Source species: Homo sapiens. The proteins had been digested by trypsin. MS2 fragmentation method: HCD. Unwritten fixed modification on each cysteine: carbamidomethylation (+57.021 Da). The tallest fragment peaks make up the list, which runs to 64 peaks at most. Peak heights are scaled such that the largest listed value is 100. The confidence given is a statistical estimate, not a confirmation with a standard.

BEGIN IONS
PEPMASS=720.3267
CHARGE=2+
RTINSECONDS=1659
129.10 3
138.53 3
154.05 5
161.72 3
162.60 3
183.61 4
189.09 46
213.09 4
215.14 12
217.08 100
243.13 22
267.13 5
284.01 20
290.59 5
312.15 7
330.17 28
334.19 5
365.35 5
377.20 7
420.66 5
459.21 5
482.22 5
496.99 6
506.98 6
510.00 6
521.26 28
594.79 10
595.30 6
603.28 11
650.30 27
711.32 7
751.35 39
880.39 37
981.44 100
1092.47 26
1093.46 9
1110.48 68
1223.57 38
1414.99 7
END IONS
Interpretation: SEIETQ[+0.9840]TEGSTEK
Confidence: 0.99
Modified residues: deamidation on Q6; Formula: C57H94N14O29; Theoretical neutral mass: 1438.6311 Da; Share of listed intensity explained: 85%; Protein match: Optineurin (OPTN, Q96CV9); Residues: 272-284; Species: Homo sapiens; Precursor neutral mass: 1438.639 Da; Order not fixed by the main ion series: S1-E2, G9-S10, T11-K13
Ion assignments:
129.10,y1-H2O
189.09,a2
215.14,internal EI-CO
217.08,b2
243.13,internal EI
312.15,b3-H2O
330.17,b3
377.20,y3
459.21,b4
482.22,y9-H2O^2
521.26,y5
603.28,y11-H2O^2
650.30,y6
711.32,p-H2O^2
751.35,y7
880.39,y8
981.44,y9
1092.47,y10-H2O
1093.46,y10-NH3
1110.48,y10
1223.57,y11